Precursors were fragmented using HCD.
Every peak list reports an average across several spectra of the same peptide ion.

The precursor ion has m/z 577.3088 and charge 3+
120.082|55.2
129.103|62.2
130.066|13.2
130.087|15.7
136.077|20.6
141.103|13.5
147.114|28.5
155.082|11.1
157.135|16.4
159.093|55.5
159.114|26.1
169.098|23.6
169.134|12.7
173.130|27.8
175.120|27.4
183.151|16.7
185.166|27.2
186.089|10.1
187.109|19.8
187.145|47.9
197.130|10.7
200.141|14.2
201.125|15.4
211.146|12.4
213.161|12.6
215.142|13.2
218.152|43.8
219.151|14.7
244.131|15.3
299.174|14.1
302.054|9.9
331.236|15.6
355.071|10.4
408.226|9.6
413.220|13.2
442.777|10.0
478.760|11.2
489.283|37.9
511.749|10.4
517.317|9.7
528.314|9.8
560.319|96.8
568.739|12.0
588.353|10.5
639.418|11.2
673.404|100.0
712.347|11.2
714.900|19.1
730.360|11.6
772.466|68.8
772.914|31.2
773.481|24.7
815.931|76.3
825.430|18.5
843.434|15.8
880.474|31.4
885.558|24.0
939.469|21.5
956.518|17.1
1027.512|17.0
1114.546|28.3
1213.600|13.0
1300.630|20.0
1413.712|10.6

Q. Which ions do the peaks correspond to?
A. 147.114 (y1); 218.152 (y2); 331.236 (y3); 517.317 (y4); 588.353 (y5); 714.900 (y12 2+); 815.931 (y14 2+); 187.109 (b2); 129.103 (y1-H2O); 130.087 (y1-NH3); 200.141 (y2-H2O); 201.125 (y2-NH3); 169.098 (b2-H2O); 159.114 (a2); 159.093 (imm. W); 219.151 (y2 13C)

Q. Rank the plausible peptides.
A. VSDEERAEILAWIAK [near certain, 99%]

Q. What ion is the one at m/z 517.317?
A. The ion observed at m/z 517.317 is y4. It represents the last 4 residues (WIAK), charge 1+.

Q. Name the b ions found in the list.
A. b2.

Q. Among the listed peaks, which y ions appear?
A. y1, y2, y3, y4, y5, y12 and y14.